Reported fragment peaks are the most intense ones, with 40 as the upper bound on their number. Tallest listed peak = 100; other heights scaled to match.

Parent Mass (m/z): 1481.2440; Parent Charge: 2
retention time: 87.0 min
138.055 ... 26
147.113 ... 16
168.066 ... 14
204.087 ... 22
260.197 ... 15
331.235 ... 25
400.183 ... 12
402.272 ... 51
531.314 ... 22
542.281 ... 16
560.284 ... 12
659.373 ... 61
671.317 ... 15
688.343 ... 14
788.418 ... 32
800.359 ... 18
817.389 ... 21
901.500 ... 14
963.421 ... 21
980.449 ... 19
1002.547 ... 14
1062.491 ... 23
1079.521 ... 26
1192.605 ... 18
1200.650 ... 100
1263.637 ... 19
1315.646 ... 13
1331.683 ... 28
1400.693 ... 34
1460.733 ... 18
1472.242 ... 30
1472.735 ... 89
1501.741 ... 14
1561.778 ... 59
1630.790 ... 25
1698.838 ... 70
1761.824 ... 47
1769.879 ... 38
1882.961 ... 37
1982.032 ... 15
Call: AFLNNQEYVLAHTEMPTTLEGAEAAIK
Confidence: almost certain, 99%
Alternatives: -
Modified residues: none
Formula: C131H205N33O43S
Calculated mass: 2960.4590 Da
Precursor error: +4.9 ppm
Bond coverage: 21 of 26
Protein's organism: Homo sapiens
Observed mass: 2960.473 Da
Order not fixed by the main ion series: A1-L3, P16-T17, G21-A22
Fragment annotation:
ion	m/z
y12	1200.65
parent-NH3^2	1472.74
y16	1698.84
y7	659.37
y15	1561.78
y4	402.27
b15	1761.82
y17	1769.88
y18	1882.96
b12	1400.69
y8	788.42
parent-H2O^2	1472.24
y13	1331.68
b9	1079.52
y3	331.24
b14	1630.79
b9-NH3	1062.49
y5	531.31
b8-NH3	963.42
b7	817.39
b11	1263.64
b8	980.45
y14	1460.73
b7-NH3	800.36
b10	1192.61
internal PTTLE	542.28
y1	147.11
y2	260.20
y19	1982.03
b6-NH3	671.32
b6	688.34
y10	1002.55
b13	1501.74
y9	901.50
y24^2	1315.65
b5	560.28

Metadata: Sample origin: Homo sapiens. Recorded for this sample: material: kidney tissue; method: LC-MS/MS, Q Exactive HF. Fragmentation | HCD.